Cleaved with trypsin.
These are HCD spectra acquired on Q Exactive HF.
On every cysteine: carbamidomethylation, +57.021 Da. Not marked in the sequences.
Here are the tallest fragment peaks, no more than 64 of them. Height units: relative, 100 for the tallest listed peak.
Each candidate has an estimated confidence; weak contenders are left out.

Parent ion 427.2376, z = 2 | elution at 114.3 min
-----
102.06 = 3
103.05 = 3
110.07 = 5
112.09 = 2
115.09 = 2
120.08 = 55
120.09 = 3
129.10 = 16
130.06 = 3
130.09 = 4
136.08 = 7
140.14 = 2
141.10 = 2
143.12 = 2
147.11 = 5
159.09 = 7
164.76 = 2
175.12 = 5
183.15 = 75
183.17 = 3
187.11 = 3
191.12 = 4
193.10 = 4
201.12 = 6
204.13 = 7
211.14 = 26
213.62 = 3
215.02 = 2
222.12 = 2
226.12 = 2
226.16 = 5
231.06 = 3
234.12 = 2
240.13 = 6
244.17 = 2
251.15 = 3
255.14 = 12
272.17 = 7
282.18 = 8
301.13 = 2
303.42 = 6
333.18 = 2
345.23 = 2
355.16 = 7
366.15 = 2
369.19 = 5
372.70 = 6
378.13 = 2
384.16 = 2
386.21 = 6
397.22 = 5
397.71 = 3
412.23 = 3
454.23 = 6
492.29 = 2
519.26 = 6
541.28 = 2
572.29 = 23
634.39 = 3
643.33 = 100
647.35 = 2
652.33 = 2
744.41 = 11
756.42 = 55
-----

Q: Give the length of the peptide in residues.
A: Peptide length = 7 residues.

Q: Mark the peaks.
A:
y1 +R: 175.12
y2 +P: 272.17
y3 +N: 386.21
y4 +W: 572.29
y5 +A: 643.33
y6 +L: 756.42
b2 +PL: 211.14
b3 +A: 282.18
y2-NH3: 255.14
y3-NH3: 369.19
a2: 183.15
internal WN: 301.13
Imm-R-NH3: 112.09
Imm-W: 159.09

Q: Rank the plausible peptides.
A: PLAWNPR
How sure: 99%

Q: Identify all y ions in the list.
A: y1, y2, y3, y4, y5 and y6.

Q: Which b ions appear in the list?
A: b2 and b3.

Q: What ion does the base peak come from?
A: The annotation at m/z 643.33 is y5, which stands for the last 5 residues (AWNPR), charge 1+.

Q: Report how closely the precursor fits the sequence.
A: The expected m/z is 427.2376, making the error 0.0 ppm.